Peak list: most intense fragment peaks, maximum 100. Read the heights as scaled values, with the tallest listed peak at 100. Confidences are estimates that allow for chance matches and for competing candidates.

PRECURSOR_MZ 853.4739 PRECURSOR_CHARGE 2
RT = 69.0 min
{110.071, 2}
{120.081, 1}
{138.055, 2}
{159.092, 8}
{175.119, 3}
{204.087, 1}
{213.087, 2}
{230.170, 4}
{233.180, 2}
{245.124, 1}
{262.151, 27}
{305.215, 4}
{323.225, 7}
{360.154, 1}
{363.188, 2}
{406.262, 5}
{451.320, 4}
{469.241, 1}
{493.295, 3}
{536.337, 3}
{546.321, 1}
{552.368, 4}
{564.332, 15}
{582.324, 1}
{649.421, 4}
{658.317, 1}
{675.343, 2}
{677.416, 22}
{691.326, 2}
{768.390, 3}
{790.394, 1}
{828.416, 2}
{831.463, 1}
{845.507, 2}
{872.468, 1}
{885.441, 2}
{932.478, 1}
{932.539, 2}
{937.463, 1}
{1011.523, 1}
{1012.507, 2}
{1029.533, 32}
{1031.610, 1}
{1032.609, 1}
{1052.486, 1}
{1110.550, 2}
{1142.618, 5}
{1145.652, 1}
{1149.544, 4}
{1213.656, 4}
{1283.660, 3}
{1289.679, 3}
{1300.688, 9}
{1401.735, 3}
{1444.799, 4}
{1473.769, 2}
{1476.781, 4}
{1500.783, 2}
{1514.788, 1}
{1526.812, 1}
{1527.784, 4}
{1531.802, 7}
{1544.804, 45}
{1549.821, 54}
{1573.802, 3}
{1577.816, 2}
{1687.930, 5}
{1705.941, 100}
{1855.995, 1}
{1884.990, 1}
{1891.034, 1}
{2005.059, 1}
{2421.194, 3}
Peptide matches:
1. (+304.21)-TSAIPASVNLADSR (prob. 0.99)
PTMs: a TMTpro tag on the N-terminus
Elemental formula: C66[13C]7H125N19[15N]2O25
Monoisotopic mass: 1704.9331 Da
Error: +0.1 ppm
Share of listed intensity explained: 57%
Bond coverage: 11 of 13
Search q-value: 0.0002
Interpreted peaks:
m/z 175.119: y(1)
m/z 245.124: y(2)-NH3
m/z 262.151: y(2)
m/z 305.215: tag ion
m/z 360.154: y(3)-NH3
m/z 406.262: b(1)
m/z 469.241: internal-PASVN
m/z 493.295: b(2)
m/z 536.337: a(3)
m/z 546.321: b(3)-H2O
m/z 564.332: b(3)
m/z 582.324: internal-PASVNL
m/z 649.421: a(4)
m/z 658.317: y(6)-NH3
m/z 675.343: y(6)
m/z 677.416: b(4)
m/z 845.507: b(6)
m/z 932.478: y(9)
m/z 932.539: b(7)
m/z 1011.523: y(10)-H2O
m/z 1012.507: y(10)-NH3
m/z 1029.533: y(10)
m/z 1031.610: b(8)
m/z 1032.609: b(8) iso1
m/z 1142.618: y(11)
m/z 1145.652: b(9)
m/z 1213.656: y(12)
m/z 1283.660: y(13)-NH3
m/z 1300.688: y(13)
m/z 1444.799: b(12)
m/z 1705.941: p

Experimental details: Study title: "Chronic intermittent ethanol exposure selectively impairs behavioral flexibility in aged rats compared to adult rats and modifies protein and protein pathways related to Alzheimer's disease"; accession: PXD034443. The sample was sourced from Rattus norvegicus. Protein digestion was performed with trypsin. Mass spectrometer used: Q Exactive HF.